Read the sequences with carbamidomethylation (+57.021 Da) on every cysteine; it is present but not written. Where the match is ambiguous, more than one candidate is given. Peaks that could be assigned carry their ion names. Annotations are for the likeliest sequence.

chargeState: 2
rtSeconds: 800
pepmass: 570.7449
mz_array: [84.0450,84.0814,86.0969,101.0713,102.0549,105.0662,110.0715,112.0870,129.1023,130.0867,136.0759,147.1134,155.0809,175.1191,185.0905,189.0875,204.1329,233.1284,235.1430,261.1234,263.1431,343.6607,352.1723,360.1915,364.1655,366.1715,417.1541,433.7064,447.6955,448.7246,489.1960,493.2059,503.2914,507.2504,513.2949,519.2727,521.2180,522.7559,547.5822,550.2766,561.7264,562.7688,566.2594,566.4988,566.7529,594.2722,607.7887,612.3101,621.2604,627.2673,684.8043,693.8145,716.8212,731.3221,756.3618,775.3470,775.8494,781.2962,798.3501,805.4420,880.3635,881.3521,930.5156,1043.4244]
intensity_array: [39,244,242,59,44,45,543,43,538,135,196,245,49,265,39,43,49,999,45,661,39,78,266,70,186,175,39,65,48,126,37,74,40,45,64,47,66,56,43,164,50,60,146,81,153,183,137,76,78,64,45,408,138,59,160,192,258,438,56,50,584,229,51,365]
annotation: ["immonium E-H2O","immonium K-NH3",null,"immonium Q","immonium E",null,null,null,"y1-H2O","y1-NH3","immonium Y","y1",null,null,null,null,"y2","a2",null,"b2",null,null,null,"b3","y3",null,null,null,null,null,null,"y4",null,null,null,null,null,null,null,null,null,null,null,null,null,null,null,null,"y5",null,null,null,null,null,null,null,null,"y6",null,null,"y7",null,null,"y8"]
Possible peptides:
* PYVCQECGK (prob. 99%)
Calculated monoisotopic mass: 1139.4740 Da
Precursor mass error: +1.1 ppm
Share of listed intensity explained: 49%
Cleavages seen: 8 of 8
Residues the ladder does not order: none

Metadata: Species: Homo sapiens. Recorded for this sample: strain: U2OS; treatment: hydroxyurea; time: 2 h; extract: His10-SUMO-2 conjugate purification (denaturing). The protease here was trypsin. Fragmented using HCD.